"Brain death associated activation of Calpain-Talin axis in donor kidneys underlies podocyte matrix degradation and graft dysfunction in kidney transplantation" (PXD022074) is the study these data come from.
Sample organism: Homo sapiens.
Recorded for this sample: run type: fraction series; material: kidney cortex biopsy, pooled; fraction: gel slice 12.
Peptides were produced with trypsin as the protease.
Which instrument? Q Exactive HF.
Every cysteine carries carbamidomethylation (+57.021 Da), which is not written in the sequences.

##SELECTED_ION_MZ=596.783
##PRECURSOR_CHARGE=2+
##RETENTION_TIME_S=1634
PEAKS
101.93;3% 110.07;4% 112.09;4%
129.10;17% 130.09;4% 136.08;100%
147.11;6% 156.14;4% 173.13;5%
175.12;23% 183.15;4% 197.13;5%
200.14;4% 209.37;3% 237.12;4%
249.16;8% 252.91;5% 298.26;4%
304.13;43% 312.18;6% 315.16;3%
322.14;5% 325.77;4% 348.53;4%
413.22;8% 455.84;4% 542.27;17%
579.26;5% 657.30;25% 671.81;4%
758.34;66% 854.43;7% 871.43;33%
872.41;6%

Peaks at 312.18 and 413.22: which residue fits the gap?
Peak-to-peak difference 101.04; matches threonine (T), residue mass 101.05.

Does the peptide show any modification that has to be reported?
The answer is no.

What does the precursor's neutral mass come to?
First m/z − 1.00728, then × 2: 1191.551 Da.

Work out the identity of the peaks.
imm(H): 110.07
imm(R-NH3): 112.09
imm(Y): 136.08
y1: 175.12
b3-H2O: 304.13
y2: 312.18
b3: 322.14
y3: 413.22
y4: 542.27
y5: 657.30
y6: 758.34
y7: 871.43

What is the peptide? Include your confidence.
GTYLTDETHR, almost certain, 99%

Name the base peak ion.
That peak, m/z 136.08, is imm(Y): the immonium ion of tyrosine.

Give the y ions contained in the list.
y1, y2, y3, y4, y5, y6 and y7.

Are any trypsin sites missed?
No missed sites.